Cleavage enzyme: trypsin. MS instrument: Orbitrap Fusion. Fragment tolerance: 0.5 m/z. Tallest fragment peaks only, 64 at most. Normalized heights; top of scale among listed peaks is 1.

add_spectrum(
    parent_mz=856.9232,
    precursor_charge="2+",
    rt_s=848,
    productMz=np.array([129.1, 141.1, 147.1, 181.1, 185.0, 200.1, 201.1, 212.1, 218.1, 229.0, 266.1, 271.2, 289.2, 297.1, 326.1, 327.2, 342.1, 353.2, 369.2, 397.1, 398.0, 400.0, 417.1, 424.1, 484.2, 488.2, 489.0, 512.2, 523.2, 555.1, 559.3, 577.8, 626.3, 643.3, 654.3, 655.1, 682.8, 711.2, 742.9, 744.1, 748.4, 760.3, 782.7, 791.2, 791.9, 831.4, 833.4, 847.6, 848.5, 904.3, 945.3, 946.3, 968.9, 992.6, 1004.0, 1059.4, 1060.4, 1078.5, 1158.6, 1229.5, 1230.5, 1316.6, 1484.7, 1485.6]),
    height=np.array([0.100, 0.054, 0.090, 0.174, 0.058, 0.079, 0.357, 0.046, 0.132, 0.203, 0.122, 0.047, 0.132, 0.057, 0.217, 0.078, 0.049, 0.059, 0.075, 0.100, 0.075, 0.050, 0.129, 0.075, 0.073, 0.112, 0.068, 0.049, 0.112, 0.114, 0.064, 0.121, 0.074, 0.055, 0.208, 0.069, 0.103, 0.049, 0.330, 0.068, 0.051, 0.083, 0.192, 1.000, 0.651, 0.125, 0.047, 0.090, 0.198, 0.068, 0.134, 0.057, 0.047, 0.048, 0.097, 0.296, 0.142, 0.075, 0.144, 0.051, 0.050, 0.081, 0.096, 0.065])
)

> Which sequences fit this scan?
MPPASAVNNSNAAAQAAK
Estimated confidence: firm, 99%

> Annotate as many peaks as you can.
129.1 y1-H2O; 147.1 y1; 200.1 y2-H2O; 201.1 a2; 218.1 y2; 229.0 b2; 271.2 y3-H2O; 289.2 y3; 326.1 b3; 369.2 a4; 397.1 b4; 417.1 y4; 484.2 b5; 488.2 y5; 555.1 b6; 559.3 y6; 626.3 a7; 654.3 b7; 655.1 b7 isotope; 742.9 y16 2+; 791.2 y17 2+; 831.4 y9; 945.3 y10; 946.3 y10 isotope; 1059.4 y11; 1060.4 y11 isotope; 1158.6 y12; 1229.5 y13; 1230.5 y13 isotope; 1316.6 y14; 1484.7 y16; 1485.6 y16 isotope

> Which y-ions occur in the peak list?
y1, y2, y3, y4, y5, y6, y9, y10, y11, y12, y13, y14, y16 and y17.